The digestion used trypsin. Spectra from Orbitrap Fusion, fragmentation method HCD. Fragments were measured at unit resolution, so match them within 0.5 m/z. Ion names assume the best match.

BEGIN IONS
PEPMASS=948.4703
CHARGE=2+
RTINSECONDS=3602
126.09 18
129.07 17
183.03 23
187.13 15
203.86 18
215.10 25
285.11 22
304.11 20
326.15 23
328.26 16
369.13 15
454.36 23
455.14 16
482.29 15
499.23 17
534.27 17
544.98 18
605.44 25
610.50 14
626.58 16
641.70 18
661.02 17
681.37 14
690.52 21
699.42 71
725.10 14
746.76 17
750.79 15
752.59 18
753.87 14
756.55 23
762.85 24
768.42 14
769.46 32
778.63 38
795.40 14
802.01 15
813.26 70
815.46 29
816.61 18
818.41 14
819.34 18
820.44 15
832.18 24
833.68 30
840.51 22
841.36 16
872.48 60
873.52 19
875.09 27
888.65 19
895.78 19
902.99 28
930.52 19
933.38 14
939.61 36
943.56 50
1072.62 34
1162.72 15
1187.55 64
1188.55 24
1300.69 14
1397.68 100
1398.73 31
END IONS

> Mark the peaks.
304.11 is y2, 534.27 is y4, 605.44 is y5, 815.46 is y7, 872.48 is y8, 943.56 is y9, 1072.62 is y10, 1187.55 is y11, 1300.69 is y12, 1397.68 is y13, 699.42 is y13^2, 756.55 is y14^2, 215.10 is b2, 328.26 is b3, 499.23 is b5, 482.29 is b5-17, 187.13 is a2, 681.37 is a7, 939.61 is precursor-18^2, 816.61 is y7 iso1, 873.52 is y8 iso1, 1188.55 is y11 iso1, 1398.73 is y13 iso1

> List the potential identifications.
DVLGNPIDEAGPIATEER 99%

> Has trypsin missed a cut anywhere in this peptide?
None.

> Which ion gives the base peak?
Ion y13 is the peak at m/z 1397.68: the last 13 residues (PIDEAGPIATEER), charge 1+.

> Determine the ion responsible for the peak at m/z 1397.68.
The annotation at m/z 1397.68 is y13, which stands for the last 13 residues (PIDEAGPIATEER), charge 1+.

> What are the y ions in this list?
y2, y4, y5, y7, y8, y9, y10, y11, y12, y13 and y14.